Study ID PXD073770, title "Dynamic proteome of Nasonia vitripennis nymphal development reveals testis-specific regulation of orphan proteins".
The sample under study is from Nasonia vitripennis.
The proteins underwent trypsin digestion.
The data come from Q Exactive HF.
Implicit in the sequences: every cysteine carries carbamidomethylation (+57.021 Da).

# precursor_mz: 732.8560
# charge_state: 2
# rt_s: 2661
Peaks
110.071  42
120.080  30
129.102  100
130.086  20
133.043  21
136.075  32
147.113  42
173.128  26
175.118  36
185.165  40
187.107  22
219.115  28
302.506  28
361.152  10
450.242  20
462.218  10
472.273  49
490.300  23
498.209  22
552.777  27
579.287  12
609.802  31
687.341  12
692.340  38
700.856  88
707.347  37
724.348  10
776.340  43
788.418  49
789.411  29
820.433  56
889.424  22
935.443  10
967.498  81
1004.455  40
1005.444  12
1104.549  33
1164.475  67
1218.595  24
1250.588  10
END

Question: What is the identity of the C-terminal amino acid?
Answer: R = arginine.

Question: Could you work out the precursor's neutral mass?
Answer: 1463.697 Da, found by subtracting 1.00728 from the m/z and multiplying the difference by 2.

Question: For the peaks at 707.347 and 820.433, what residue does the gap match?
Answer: The difference is 113.086, which corresponds to leucine or isoleucine (L/I), residue mass 113.084.

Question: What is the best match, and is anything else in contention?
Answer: M(ox)VNHFIQEFQR [99%]

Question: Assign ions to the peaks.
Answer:
m/z 700.86: precursor-64^2+
m/z 967.50: y7
m/z 820.43: y6
m/z 110.07: immonium H
m/z 707.35: y5
m/z 175.12: y1
m/z 1104.55: y8
m/z 609.80: y9^2+
m/z 120.08: immonium F
m/z 219.12: a2
m/z 552.78: y8^2+
m/z 1218.60: y9
m/z 498.21: b4
m/z 450.24: y3
m/z 579.29: y4
m/z 724.35: precursor-17^2+
m/z 361.15: b3

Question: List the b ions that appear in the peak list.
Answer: b3 and b4.

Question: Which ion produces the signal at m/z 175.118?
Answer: At m/z 175.118: y1, corresponding to the last residue (R), charge 1+.

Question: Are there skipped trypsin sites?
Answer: None.

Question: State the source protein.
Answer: Heat shock 70 kDa protein cognate 4 (100120280, A0A7M7GD64), residues 237 to 247.